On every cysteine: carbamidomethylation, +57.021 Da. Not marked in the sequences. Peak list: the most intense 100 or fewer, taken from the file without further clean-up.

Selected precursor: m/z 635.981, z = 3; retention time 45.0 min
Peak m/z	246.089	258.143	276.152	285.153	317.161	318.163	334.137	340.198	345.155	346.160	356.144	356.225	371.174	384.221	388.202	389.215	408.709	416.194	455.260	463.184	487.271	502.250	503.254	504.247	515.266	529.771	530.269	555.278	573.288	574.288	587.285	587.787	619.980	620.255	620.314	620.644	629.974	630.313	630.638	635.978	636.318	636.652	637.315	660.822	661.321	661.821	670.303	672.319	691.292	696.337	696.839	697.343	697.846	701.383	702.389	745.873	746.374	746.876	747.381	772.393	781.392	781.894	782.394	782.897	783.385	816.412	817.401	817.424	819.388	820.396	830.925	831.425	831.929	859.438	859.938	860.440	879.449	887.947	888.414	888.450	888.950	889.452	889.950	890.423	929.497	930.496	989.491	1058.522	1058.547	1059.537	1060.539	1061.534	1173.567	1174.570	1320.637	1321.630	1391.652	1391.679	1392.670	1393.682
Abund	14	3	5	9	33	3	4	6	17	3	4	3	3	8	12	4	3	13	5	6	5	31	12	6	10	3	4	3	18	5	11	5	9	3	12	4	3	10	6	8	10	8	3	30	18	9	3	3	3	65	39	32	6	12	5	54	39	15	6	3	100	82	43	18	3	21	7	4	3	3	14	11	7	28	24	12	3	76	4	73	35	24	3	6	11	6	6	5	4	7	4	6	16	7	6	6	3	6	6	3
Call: no peptide assigned
Precursor neutral mass: 1904.921 Da

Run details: Sample origin: Candidatus Lokiarchaeum ossiferum. Sample conditions: material: formaldehyde-crosslinked cell lysate; treatment: anti-Lokiactin antibody pull-down; extract: immunoprecipitation, on-bead digest. Proteins were digested with trypsin. The instrument used was timsTOF HT.